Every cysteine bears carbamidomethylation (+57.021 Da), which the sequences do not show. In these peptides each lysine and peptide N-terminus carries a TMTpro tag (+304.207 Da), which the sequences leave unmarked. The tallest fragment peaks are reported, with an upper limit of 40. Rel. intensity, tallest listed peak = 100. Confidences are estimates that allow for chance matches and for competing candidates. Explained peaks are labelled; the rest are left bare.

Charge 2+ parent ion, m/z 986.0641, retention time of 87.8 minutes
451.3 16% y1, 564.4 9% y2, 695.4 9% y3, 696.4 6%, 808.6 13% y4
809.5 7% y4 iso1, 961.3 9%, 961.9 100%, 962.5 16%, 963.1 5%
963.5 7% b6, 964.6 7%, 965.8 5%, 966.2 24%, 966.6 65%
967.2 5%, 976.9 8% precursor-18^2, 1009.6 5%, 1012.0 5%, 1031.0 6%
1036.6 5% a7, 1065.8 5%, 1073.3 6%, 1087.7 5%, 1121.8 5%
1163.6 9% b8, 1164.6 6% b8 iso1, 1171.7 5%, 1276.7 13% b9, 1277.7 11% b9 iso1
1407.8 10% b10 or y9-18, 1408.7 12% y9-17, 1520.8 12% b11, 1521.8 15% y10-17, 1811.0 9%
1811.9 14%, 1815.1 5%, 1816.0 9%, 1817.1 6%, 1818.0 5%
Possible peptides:
  GALCQETVLMIK	0.90
Explained intensity: 33%; Bond coverage: 5 of 11; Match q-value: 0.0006; Order not shown by the fragments: G1-E6, T7-V8

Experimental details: Biological source: Macaca mulatta. The sample: run type: fraction series; material: seminal fluid; mixed conditions: pre-THC, moderate THC, heavy THC and post-discontinuation samples plus pooled reference. Protein digestion was performed with trypsin. Instrument of acquisition: Orbitrap Fusion. The fragment scans are low resolution (about ±0.5 m/z).